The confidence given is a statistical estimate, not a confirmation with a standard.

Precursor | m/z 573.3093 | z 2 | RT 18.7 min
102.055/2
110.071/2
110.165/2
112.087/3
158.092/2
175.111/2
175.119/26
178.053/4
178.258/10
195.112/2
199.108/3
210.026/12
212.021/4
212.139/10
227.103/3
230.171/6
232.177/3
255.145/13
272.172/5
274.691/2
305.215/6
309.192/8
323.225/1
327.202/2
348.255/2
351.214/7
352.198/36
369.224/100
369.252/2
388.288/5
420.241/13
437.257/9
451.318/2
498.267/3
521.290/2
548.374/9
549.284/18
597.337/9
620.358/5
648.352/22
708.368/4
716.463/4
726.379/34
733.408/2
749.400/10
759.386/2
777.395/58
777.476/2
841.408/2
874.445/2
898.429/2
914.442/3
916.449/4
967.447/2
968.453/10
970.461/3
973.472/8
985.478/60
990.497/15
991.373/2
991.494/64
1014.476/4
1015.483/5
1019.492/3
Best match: (tmtpro)-DEVEPPR
Conf.: very strong
Modified residues: a TMTpro tag on the N-terminus
Monoisotopic mass: 1144.6049 Da
Backbone bonds with an ion: 6 of 6
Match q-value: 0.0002
Protein: Titin (Ttn, A2ASS6)
Taxon: Mus musculus
Precursor neutral mass: 1144.604 Da
Order not shown by the fragments: none
Interpreted peaks: y1 at 175.119 | y2 at 272.172 | y3 at 369.224 | y4 at 498.267 | y5 at 597.337 | y6 at 726.379 | b1 at 420.241 | b2 at 549.284 | b3 at 648.352 | b4 at 777.395 | b5 at 874.445 | y1-NH3 at 158.092 | y2-NH3 at 255.145 | y3-H2O at 351.214 | y3-NH3 at 352.198 | y6-H2O at 708.368 | b4-H2O at 759.386 | a2 at 521.290 | a3 at 620.358 | a4 at 749.400 | internal PP at 195.112 | internal EP-CO at 199.108 | internal EP at 227.103 | imm(E) at 102.055 | imm(R-NH3) at 112.087 | tag ion at 305.215

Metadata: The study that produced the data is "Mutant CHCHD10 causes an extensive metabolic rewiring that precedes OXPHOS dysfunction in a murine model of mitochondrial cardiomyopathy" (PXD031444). Sample from Mus musculus. Conditions of this sample: material: heart. Protein cleavage by trypsin. Note that the data were acquired on Orbitrap Fusion Lumos with HCD fragmentation.